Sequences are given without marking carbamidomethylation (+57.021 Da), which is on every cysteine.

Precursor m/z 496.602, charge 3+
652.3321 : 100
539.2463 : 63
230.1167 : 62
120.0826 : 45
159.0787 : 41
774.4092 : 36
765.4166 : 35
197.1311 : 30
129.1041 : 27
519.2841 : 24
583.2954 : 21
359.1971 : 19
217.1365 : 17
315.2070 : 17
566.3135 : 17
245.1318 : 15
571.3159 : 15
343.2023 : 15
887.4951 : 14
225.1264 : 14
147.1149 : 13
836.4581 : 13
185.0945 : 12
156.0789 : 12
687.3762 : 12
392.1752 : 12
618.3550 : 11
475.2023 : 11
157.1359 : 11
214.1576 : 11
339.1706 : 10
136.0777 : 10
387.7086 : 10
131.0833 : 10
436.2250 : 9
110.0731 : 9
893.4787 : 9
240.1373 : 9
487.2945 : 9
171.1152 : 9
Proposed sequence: QLDPFLSAEKPDK (firm, 99%)
Matched intensity: 32%
Bond coverage: 7 of 12
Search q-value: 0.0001
Organism: Carnobacterium maltaromaticum
Peak labels:
652.3321 : 100 = ?
539.2463 : 63 = ?
230.1167 : 62 = ?
120.0826 : 45 = immonium F
159.0787 : 41 = ?
774.4092 : 36 = y_7+
765.4166 : 35 = ?
197.1311 : 30 = ?
129.1041 : 27 = y_1-H2O+
519.2841 : 24 = ?
583.2954 : 21 = b_5-H2O+
359.1971 : 19 = y_3+
217.1365 : 17 = ?
315.2070 : 17 = ?
566.3135 : 17 = y_10++
245.1318 : 15 = ?
571.3159 : 15 = ?
343.2023 : 15 = ?
887.4951 : 14 = y_8+
225.1264 : 14 = b_2-NH3+
147.1149 : 13 = y_1+
836.4581 : 13 = ?
185.0945 : 12 = ?
156.0789 : 12 = ?
687.3762 : 12 = y_6+
392.1752 : 12 = ?
618.3550 : 11 = ?
475.2023 : 11 = ?
157.1359 : 11 = ?
214.1576 : 11 = a_2+
339.1706 : 10 = b_3-H2O+
136.0777 : 10 = ?
387.7086 : 10 = y_7++
131.0833 : 10 = ?
436.2250 : 9 = b_4-H2O+
110.0731 : 9 = ?
893.4787 : 9 = ?
240.1373 : 9 = ?
487.2945 : 9 = y_4+
171.1152 : 9 = ?

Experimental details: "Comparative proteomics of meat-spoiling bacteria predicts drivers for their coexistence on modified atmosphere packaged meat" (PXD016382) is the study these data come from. For digestion, trypsin was used. Spectra were acquired by HCD fragmentation; the instrument was Q Exactive HF-X.